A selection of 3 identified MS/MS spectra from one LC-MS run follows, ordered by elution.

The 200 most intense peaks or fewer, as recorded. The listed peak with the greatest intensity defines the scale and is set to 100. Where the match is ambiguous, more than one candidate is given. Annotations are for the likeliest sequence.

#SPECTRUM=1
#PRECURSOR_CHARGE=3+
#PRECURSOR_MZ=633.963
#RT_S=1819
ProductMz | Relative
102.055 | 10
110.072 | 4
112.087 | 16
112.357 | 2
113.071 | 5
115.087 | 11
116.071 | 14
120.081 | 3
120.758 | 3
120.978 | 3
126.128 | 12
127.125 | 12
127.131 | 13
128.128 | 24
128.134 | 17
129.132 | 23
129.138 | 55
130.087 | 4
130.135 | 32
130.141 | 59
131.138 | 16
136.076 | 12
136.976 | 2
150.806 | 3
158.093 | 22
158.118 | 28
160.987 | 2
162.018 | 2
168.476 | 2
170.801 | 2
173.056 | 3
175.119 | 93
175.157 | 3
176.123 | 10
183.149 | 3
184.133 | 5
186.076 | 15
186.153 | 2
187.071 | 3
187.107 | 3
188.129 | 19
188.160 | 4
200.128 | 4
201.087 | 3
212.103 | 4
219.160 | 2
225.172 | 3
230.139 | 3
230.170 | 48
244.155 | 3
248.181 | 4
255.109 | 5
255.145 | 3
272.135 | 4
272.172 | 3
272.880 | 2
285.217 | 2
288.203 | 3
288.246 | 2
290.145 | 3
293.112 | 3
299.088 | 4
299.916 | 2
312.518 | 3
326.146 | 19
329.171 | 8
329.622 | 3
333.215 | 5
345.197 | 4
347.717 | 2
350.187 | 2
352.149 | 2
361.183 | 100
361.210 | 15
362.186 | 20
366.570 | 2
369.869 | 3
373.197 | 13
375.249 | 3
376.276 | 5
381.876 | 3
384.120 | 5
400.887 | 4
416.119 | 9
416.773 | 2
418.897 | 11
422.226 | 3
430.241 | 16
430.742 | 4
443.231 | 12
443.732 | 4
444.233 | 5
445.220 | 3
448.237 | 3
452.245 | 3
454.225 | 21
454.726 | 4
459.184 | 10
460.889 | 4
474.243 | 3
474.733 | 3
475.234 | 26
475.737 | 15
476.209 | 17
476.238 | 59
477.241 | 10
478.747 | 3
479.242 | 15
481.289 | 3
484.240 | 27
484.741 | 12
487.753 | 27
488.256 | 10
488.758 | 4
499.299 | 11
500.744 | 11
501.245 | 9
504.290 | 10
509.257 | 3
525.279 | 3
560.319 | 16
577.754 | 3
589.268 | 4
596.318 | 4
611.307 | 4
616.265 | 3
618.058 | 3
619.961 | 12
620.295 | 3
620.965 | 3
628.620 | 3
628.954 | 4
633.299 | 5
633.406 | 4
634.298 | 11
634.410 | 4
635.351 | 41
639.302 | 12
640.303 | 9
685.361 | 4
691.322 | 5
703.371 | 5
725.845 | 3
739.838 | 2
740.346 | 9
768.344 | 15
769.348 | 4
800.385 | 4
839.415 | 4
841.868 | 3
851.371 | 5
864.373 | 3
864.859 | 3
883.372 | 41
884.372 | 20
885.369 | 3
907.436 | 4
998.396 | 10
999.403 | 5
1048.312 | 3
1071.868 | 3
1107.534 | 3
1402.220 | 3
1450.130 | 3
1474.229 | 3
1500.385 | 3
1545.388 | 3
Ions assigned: 175.119 y1 +R, 361.183 y3 +GE, 476.209 y4 +D, 373.197 y6^2+ +LR, 361.210 b1 +[TMT6plex]-M, 476.238 b2 +D, 639.302 b3 +Y, 768.344 b4 +E, 883.372 b5 +D, 998.396 b6 +D, 577.754 b7^2+ +R, 158.093 y1-17, 459.184 y4-17, 333.215 a1, 611.307 a3, 740.346 a4, 173.056 int(DG), 187.071 int(GE), 272.135 int(DR), 293.112 int(YE), 102.055 imm(E), 112.087 imm(R-17), 136.076 imm(Y), 230.170 whole tag, 126.128 reporter, 127.125 reporter, 127.131 reporter, 128.128 reporter, 128.134 reporter, 129.132 reporter, 129.138 reporter, 130.135 reporter, 130.141 reporter, 131.138 reporter, 176.123 y1 M+1, 362.186 y3 M+1, 477.241 b2 M+1, 640.303 b3 M+1, 769.348 b4 M+1, 884.372 b5 M+1, 885.369 b5 M+2, 999.403 b6 M+1
Plausible peptides: {"[TMT6plex]-MDYEDDRLRDGER isolated at M+1": "90%"}
Molecular formula: C74[13C]4H124N23[15N]O29S | Backbone bonds with an ion: 10 of 12 | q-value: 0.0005 | Neutral mass: 1898.867 Da (M+1 peak)

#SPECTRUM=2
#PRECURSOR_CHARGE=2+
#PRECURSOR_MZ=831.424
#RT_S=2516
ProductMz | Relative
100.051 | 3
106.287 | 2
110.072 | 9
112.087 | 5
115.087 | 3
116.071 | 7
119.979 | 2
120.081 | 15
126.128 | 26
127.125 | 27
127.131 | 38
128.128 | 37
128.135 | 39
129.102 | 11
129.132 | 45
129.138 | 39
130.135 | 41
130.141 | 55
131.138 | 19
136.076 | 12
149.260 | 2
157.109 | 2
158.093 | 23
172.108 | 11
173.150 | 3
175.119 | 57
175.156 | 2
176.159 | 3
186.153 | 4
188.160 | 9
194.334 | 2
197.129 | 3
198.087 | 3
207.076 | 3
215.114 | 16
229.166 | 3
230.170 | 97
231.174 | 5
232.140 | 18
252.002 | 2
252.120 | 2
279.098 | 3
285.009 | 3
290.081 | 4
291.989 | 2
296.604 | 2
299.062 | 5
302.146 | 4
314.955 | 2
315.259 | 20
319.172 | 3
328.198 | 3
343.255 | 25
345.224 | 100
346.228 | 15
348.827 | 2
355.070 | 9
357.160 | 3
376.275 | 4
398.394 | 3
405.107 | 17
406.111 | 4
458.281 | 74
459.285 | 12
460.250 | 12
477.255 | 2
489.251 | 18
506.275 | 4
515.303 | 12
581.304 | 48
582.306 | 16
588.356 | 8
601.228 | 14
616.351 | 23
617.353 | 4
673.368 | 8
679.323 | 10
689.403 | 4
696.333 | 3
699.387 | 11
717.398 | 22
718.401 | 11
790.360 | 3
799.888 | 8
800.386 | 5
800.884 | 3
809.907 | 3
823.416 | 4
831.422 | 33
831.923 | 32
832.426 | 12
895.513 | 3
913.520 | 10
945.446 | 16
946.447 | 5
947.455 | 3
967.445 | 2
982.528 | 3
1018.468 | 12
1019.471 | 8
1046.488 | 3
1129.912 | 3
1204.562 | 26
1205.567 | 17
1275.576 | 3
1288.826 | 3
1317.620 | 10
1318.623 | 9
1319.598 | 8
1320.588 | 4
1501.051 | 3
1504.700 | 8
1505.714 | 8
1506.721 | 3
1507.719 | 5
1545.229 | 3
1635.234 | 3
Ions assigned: 175.119 y1 +R, 232.140 y2 +G, 345.224 y3 +I, 460.250 y4 +D, 945.446 y8, 1046.488 y9 +T, 1204.562 y11 +GT, 1319.598 y12 +D, 343.255 b1 +[TMT6plex]-L, 458.281 b2 +D, 515.303 b3 +G, 616.351 b4 +T, 717.398 b5 +T, 913.520 b7 +PV, 1317.620 b10 +C[Carbamidomethyl]ED, 157.109 y1-18, 158.093 y1-17, 215.114 y2-17, 328.198 y3-17, 699.387 b5-18, 895.513 b7-18, 315.259 a1, 588.356 a4, 689.403 a5, 831.422 parent^2+, 197.129 int(PV), 290.081 int(C[Carbamidomethyl]E), 357.160 int(PVC[Carbamidomethyl]), 405.107 int(C[Carbamidomethyl]ED), 601.228 int(PVC[Carbamidomethyl]ED), 112.087 imm(R-17), 230.170 whole tag, 126.128 reporter, 127.125 reporter, 127.131 reporter, 128.128 reporter, 128.135 reporter, 129.132 reporter, 129.138 reporter, 130.135 reporter, 130.141 reporter, 131.138 reporter, 231.174 whole tag M+1, 346.228 y3 M+1, 406.111 int(C[Carbamidomethyl]ED) M+1, 459.285 b2 M+1, 617.353 b4 M+1, 718.401 b5 M+1, 831.923 parent^2+ M+1, 832.426 parent^2+ M+2, 946.447 y8 M+1, 947.455 y8 M+2, 1205.567 y11 M+1, 1318.623 b10 M+1
Plausible peptides: {"[TMT6plex]-LDGTTPVC[Carbamidomethyl]EDIGR": "99%"}
Molecular formula: C66[13C]4H117N18[15N]O25S | Backbone bonds with an ion: 10 of 12 | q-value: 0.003 | Source protein: Cytochrome b-c1 complex subunit 1, mitochondrial (Uqcrc1, Q9CZ13) | Location: 403-415 | Neutral mass: 1660.833 Da

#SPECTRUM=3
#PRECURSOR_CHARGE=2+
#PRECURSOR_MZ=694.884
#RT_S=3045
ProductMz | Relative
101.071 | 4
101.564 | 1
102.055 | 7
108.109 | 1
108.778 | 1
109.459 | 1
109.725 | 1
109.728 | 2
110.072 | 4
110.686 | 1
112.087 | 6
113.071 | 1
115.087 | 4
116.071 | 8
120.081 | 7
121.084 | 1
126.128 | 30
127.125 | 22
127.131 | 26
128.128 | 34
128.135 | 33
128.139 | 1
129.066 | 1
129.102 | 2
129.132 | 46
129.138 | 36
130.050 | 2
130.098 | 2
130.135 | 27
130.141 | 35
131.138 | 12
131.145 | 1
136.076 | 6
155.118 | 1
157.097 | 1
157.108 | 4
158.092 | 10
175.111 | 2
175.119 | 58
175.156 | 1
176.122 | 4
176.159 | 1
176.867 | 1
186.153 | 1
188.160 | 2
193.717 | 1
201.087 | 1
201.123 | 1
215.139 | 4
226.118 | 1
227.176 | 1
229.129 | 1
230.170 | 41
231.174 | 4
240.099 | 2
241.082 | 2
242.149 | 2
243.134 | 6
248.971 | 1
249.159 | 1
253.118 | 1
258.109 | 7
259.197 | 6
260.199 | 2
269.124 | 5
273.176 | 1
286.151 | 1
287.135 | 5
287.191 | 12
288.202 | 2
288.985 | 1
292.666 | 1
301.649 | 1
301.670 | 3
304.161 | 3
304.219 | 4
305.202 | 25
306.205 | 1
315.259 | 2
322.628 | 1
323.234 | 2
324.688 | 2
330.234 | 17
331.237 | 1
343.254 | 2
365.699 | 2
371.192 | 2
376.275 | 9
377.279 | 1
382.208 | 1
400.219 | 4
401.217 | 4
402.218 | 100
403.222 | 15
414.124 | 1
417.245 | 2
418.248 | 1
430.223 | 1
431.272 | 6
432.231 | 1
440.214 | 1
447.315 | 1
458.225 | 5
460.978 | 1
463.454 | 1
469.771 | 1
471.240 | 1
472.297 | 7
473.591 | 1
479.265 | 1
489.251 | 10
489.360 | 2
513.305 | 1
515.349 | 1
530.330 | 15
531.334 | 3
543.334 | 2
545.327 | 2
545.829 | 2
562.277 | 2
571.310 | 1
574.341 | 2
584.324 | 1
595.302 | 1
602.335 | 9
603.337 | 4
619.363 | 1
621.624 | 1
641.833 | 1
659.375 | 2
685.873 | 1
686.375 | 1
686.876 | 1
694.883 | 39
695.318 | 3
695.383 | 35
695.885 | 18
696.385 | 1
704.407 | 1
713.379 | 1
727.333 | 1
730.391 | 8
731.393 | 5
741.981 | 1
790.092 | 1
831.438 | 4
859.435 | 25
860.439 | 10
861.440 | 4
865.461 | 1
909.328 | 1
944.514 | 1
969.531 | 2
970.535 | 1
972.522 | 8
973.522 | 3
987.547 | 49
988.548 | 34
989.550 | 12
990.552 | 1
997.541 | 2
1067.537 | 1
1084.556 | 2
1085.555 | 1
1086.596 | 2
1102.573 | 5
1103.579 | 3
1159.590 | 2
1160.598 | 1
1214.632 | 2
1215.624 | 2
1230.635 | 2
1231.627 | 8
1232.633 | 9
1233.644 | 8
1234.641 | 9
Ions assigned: 175.119 y1 +R, 304.161 y2 +E, 417.245 y3 +L, 530.330 y4 +I, 659.375 y5 +E, 987.547 y8 +SLQ, 1102.573 y9 +N[Deamidated], 287.191 b1 +[TMT6plex]-G, 402.218 b2 +N[Deamidated], 489.251 b3 +S, 602.335 b4 +L, 730.391 b5 +Q, 859.435 b6 +E, 972.522 b7 +I, 157.108 y1-18, 158.092 y1-17, 286.151 y2-18, 287.135 y2-17, 400.219 y3-17, 513.305 y4-17, 969.531 y8-18, 1084.556 y9-18, 471.240 b3-18, 584.324 b4-18, 259.197 a1, 574.341 a4, 831.438 a6, 685.873 parent-18^2+, 694.883 parent^2+, 201.123 int(SL), 215.139 int(EI-28), 227.176 int(IL), 240.099 int(QE-18), 242.149 int(LQ), 243.134 int(EI), 258.109 int(QE), 371.192 int(LQE), 458.225 int(SLQE), 101.071 imm(Q), 102.055 imm(E), 112.087 imm(R-17), 230.170 whole tag, 126.128 reporter, 127.125 reporter, 127.131 reporter, 128.128 reporter, 128.135 reporter, 128.139 reporter, 129.132 reporter, 129.138 reporter, 130.135 reporter, 130.141 reporter, 131.138 reporter, 131.145 reporter, 176.122 y1 M+1, 231.174 whole tag M+1, 260.199 a1 M+1, 403.222 b2 M+1, 531.334 y4 M+1, 603.337 b4 M+1, 686.375 parent-18^2+ M+1, 686.876 parent-18^2+ M+2, 695.383 parent^2+ M+1, 695.885 parent^2+ M+2, 696.385 parent^2+ M+3, 731.393 b5 M+1, 860.439 b6 M+1, 861.440 b6 M+2, 970.535 y8-18 M+1, 973.522 b7 M+1, 988.548 y8 M+1, 989.550 y8 M+2, 990.552 y8 M+3, 1085.555 y9-18 M+1, 1103.579 y9 M+1
Plausible peptides: {"[TMT6plex]-GN[Deamidated]SLQEILER": "99%"}
Molecular formula: C56[13C]4H102N15[15N]O21 | Backbone bonds with an ion: 9 of 9 | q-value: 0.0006 | Source protein: Vigilin (Hdlbp, Q8VDJ3) | Location: 315-324 | Neutral mass: 1387.753 Da

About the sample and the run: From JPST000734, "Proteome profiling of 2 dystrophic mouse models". The sample was taken from Mus musculus. Sample details: strain: C57BL/6 background; material: tibialis anterior muscle; health: mixed: healthy and Duchenne muscular dystrophy models; multiplexed genotypes: wild type, mdx, mdx52 (3 mice each); fraction: IEF fraction 09. Cleavage enzyme: trypsin. Fragment spectra were generated by HCD and measured on Q Exactive.